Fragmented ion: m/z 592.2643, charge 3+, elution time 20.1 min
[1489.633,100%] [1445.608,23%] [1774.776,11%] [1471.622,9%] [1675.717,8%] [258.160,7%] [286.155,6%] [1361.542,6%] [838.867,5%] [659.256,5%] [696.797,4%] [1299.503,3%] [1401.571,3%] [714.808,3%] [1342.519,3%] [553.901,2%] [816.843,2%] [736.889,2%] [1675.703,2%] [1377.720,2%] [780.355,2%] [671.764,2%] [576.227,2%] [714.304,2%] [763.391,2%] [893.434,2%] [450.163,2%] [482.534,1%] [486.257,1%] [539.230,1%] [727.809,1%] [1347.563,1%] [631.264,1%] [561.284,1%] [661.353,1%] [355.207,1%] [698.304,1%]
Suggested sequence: VWPSFDEITTSTPEK and a calcium ion in place of two protons (+37.947 Da), position not fixed by the fragments - 0.40
Identified fragments: 258.160 a2 | 286.155 b2 | 561.284 y5 | 696.797 y12 2+ | 763.391 y7 | 1471.622 y13-H2O | 1489.633 y13 | 1675.717 y14 | 1774.776 precursor

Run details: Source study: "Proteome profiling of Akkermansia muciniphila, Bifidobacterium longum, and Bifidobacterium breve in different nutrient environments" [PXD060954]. Origin (species): Akkermansia muciniphila ATCC BAA-835. The study asks how glycans shape growth and protein expression of Akkermansia muciniphila, Bifidobacterium breve and Bifidobacterium longum in monoculture and pairwise co-culture. Cultures were grown anaerobically for 24 h in BHI base medium alone or with glucose + N-acetylglucosamine, mucin or arabinoxylan, with three biological replicates each, and analysed by label-free proteomics. Proteins were cut into peptides with trypsin. The mass spectrometer was timsTOF Pro.